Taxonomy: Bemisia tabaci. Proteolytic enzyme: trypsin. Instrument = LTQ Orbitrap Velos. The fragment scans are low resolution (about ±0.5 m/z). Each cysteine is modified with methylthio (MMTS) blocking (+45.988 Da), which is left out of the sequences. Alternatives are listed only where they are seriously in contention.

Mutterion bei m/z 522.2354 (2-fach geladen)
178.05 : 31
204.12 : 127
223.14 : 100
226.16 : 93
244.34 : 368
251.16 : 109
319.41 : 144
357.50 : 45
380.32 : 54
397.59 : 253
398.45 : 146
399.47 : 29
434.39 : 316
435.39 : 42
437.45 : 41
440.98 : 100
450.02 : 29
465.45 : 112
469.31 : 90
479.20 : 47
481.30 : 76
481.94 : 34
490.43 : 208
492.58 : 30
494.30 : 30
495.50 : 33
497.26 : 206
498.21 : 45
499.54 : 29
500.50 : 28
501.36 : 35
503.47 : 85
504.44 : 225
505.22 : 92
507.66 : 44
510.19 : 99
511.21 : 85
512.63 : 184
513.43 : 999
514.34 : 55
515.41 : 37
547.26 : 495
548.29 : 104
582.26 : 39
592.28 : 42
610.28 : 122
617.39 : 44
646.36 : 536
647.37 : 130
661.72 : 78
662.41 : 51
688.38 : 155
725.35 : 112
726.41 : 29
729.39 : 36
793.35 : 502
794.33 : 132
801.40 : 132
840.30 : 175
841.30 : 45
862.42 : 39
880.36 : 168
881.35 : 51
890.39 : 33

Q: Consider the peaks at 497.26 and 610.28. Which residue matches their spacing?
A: Observed 113.02, residue mass 113.08, matched to leucine or isoleucine (L/I).

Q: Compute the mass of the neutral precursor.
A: 1042.456 Da, from (m/z − 1.00728) × 2.

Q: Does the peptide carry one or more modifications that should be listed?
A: Yes, the peptide has oxidation on M3.

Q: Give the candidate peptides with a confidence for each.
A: YSM(ox)VIDDGK, probability 90%

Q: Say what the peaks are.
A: p-H2O^2 513.43, y6 646.36, y7 793.35, y5 547.26, y4 434.39, b4 497.26, b7 840.30, y8 880.36, y7 isotope 794.33, y6 isotope 647.37, y2 204.12, b5 610.28, b6 725.35, b2 251.16, y5 isotope 548.29, y8^2 440.98, a2 223.14, y8 isotope 881.35, b4-H2O 479.20, b4 isotope 498.21, b7 isotope 841.30, y4 isotope 435.39, b5-H2O 592.28, y8-H2O 862.42, b6 isotope 726.41

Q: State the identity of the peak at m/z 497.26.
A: The m/z 497.26 peak is b4, meaning the first 4 residues (YSMV), charge 1+.